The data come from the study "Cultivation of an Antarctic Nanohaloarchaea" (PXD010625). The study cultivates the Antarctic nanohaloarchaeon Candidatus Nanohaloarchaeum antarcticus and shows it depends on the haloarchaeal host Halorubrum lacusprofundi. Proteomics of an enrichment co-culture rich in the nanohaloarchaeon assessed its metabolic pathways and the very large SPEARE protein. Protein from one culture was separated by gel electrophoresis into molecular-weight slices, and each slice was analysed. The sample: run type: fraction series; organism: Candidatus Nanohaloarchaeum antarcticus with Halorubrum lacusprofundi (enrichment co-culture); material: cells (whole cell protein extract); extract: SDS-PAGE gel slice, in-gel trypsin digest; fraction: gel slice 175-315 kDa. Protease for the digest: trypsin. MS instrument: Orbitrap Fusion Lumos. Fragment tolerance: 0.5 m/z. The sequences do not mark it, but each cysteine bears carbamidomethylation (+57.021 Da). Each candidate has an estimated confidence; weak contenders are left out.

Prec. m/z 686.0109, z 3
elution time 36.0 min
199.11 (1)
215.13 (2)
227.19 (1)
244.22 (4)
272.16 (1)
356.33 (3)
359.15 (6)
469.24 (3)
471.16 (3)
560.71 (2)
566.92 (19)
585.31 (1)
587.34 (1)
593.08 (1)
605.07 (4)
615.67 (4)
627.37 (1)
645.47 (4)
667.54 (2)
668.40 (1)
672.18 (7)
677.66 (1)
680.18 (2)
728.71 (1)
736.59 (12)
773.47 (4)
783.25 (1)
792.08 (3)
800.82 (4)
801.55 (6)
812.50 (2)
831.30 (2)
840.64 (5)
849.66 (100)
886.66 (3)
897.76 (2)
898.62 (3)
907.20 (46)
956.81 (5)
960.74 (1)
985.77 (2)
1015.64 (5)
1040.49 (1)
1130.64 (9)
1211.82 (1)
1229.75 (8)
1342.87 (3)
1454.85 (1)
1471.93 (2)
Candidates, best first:
1. SGVDPEEIVDELQGTRSPK (0.99)
Modifications: none; Elemental formula: C86H142N24O34; Precursor mass error: -0.6 ppm; Matched intensity: 81%; Cleavages seen: 11 of 18; Residues the ladder does not order: S1-G2, P5-E6, G14-K19
Fragment assignments:
199.11 (1) n/a
215.13 (2) n/a
227.19 (1) n/a
244.22 (4) n/a
272.16 (1) n/a
356.33 (3) n/a
359.15 (6) b4+
469.24 (3) n/a
471.16 (3) n/a
560.71 (2) n/a
566.92 (19) y15+++
585.31 (1) b6+
587.34 (1) n/a
593.08 (1) n/a
605.07 (4) y16+++
615.67 (4) y11++
627.37 (1) n/a
645.47 (4) y6+
667.54 (2) n/a
668.40 (1) n/a
672.18 (7) y12++
677.66 (1) n/a
680.18 (2) n/a
728.71 (1) n/a
736.59 (12) y13++
773.47 (4) y7+
783.25 (1) n/a
792.08 (3) y14-H2O++
800.82 (4) n/a
801.55 (6) n/a
812.50 (2) n/a
831.30 (2) n/a
840.64 (5) y15-H2O++
849.66 (100) y15++
886.66 (3) y8+
897.76 (2) n/a
898.62 (3) n/a
907.20 (46) y16++ or b17++
956.81 (5) y17++
960.74 (1) n/a
985.77 (2) n/a
1015.64 (5) y9+
1040.49 (1) n/a
1130.64 (9) y10+
1211.82 (1) n/a
1229.75 (8) y11+
1342.87 (3) y12+
1454.85 (1) n/a
1471.93 (2) y13+